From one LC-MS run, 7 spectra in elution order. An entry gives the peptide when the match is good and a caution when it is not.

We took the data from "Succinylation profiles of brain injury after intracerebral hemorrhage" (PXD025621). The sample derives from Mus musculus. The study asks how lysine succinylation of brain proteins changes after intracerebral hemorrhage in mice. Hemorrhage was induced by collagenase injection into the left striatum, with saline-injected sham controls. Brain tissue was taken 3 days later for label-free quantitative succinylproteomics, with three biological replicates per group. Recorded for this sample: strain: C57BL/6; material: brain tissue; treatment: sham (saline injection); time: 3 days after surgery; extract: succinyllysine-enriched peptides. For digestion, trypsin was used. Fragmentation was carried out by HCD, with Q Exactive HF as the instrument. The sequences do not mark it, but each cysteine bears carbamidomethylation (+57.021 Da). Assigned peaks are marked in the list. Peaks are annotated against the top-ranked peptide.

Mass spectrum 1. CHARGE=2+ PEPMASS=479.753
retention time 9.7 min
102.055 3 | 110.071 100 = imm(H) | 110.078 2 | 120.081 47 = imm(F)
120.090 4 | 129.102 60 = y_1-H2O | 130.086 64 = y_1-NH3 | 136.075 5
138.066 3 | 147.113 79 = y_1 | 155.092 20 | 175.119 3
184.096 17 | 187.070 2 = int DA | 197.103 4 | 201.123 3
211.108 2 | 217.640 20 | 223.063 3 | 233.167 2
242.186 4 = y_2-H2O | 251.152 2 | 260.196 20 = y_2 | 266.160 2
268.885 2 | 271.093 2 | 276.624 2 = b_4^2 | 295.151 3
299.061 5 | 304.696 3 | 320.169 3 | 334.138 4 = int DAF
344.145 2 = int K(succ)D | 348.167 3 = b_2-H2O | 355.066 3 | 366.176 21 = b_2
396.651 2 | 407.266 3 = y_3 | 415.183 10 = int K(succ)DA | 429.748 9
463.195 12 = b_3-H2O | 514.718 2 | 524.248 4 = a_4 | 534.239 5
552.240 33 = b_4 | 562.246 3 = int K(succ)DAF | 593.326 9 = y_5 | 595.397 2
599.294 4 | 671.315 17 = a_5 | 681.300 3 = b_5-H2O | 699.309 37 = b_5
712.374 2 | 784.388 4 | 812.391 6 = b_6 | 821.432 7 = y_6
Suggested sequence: HK(succ)DAFLK
Reliability: high, 99%
Modifications: succinylation on K2; Bonds covered: 5 of 6; Organism: Mus musculus

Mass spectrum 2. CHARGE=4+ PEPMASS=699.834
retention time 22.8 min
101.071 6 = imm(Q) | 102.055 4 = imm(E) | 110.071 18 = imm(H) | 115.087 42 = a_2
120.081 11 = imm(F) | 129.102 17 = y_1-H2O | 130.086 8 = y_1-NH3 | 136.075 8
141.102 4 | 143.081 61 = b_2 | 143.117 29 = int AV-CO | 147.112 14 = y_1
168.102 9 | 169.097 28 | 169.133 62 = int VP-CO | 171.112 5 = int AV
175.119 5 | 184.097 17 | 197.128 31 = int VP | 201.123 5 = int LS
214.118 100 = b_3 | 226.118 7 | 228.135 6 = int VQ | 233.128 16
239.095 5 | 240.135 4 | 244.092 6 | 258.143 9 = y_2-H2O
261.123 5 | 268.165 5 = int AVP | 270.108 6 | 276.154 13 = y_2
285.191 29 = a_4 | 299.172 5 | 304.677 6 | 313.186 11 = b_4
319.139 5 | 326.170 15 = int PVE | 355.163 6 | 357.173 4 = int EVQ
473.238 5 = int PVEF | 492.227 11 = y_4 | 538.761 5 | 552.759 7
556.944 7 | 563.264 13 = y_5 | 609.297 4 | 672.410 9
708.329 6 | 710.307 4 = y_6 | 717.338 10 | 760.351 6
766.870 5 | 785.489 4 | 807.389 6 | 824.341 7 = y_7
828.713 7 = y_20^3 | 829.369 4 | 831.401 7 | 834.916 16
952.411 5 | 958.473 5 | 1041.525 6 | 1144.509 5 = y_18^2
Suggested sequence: AAAVPVEFK(succ)EHHLSEVQNM(ox)ASEEK
Reliability: fairly high, 90%
Modifications: succinylation on K9 and oxidation on M19; Bonds covered: 10 of 23; Organism: Mus musculus

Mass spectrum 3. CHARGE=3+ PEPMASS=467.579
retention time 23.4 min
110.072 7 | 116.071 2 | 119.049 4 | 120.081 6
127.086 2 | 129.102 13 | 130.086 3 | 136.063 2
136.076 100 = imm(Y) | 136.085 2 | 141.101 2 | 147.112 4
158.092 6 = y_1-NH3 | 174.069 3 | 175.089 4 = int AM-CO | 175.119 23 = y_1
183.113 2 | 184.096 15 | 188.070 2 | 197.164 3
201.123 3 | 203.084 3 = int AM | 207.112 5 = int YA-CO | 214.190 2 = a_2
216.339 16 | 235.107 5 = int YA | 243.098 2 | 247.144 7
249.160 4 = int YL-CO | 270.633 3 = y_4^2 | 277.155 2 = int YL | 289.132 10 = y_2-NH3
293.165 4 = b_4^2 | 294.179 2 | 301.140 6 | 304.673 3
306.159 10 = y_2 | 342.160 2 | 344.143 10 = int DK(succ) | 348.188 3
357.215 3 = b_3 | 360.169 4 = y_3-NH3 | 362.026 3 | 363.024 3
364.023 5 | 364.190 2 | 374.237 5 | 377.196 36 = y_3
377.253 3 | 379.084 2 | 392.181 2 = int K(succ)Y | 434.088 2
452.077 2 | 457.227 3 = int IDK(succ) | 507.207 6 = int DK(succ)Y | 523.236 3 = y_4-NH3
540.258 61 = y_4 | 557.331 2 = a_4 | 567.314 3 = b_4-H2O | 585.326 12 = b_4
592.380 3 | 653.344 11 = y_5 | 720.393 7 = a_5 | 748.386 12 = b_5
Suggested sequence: KIDK(succ)YLYAMR
Reliability: high, 98%
Modifications: succinylation on K4; Bonds covered: 7 of 9; Organism: Mus musculus

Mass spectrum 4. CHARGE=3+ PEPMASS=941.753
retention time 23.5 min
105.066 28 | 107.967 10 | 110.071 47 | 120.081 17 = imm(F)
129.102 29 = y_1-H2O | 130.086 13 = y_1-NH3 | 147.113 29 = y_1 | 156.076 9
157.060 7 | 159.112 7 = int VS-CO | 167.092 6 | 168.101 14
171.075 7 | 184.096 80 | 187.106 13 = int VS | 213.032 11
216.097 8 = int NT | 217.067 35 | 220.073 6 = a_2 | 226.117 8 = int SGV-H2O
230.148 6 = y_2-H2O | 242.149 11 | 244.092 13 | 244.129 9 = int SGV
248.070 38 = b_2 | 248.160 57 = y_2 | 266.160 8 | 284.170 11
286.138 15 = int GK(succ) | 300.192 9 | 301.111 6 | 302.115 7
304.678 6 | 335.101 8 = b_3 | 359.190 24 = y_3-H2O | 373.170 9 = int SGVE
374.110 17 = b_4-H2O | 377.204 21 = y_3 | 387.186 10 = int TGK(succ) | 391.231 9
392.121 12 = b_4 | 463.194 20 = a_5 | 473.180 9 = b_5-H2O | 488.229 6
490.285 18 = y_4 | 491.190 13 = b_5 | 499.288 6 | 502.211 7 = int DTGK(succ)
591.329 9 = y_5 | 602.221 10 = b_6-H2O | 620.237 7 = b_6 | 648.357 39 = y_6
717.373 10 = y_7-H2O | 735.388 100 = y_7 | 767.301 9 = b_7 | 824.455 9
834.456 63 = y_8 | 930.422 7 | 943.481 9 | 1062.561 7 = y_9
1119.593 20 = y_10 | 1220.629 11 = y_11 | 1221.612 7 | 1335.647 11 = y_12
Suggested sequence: SCSGVEFSTSGSSNTDTGK(succ)VSGTLETK
Reliability: high, 99%
Modifications: succinylation on K19; Bonds covered: 18 of 26; Organism: Mus musculus

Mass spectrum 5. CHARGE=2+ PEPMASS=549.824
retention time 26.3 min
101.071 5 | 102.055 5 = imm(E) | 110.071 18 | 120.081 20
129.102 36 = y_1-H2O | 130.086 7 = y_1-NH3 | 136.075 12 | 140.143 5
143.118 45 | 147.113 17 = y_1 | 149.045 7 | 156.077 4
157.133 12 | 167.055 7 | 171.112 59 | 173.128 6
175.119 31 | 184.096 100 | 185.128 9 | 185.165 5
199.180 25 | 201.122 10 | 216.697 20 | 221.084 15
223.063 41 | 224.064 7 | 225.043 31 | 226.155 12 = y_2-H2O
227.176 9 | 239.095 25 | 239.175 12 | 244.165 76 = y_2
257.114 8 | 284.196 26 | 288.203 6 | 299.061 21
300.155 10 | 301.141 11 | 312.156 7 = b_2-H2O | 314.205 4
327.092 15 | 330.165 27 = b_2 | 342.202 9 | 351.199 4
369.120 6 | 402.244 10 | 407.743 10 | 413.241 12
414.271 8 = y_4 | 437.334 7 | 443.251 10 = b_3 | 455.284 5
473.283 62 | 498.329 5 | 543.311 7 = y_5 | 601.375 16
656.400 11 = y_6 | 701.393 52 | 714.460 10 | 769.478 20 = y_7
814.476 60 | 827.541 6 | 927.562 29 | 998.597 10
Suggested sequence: TK(succ)LIEGLPK
Reliability: high, 99%
Modifications: succinylation on K2; Bonds covered: 6 of 8; Organism: Mus musculus

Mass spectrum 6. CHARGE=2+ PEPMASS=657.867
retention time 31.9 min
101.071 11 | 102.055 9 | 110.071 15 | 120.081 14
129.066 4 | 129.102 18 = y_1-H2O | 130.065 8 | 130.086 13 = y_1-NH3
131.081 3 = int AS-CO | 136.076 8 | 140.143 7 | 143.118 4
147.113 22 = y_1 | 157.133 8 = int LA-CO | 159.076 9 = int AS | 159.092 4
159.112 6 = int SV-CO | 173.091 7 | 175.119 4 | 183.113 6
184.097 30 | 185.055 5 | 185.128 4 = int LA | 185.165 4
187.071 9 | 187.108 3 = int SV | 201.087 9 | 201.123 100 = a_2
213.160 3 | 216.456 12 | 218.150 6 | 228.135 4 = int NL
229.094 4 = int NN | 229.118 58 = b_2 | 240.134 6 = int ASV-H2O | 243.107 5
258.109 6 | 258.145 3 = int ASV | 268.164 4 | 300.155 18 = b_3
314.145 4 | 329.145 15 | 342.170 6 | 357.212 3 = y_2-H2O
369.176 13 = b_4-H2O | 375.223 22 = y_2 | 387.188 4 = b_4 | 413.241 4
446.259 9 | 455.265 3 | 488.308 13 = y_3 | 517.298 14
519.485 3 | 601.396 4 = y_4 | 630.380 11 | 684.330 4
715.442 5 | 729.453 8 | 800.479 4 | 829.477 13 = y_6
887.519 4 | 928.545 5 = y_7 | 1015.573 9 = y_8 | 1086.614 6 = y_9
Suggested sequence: DLASVNNLLK(succ)K
Reliability: high, 99%
Modifications: succinylation on K10; Bonds covered: 8 of 10; Organism: Mus musculus

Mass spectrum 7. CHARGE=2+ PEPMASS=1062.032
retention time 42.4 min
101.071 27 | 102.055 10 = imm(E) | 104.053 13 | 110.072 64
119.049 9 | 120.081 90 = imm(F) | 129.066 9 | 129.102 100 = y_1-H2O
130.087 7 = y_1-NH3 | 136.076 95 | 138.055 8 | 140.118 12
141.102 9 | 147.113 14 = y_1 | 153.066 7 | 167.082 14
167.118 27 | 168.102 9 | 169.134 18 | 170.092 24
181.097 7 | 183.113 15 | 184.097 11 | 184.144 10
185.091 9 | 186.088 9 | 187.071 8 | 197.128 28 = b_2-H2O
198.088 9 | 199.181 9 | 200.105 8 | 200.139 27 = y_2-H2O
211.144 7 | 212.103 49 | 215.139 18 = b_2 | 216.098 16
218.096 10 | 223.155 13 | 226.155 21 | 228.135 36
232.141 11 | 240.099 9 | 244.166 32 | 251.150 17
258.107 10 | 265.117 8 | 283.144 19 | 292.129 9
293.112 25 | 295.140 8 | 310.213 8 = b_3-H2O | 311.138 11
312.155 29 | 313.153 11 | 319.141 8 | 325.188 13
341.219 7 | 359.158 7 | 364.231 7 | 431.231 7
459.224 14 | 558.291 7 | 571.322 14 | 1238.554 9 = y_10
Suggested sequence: ITLPVDFVTADK(succ)FDENAK
Reliability: low, 50%
Runners-up: ITLPVDFVTADKFDENAK(succ), very low, 10%
Localization is not certain.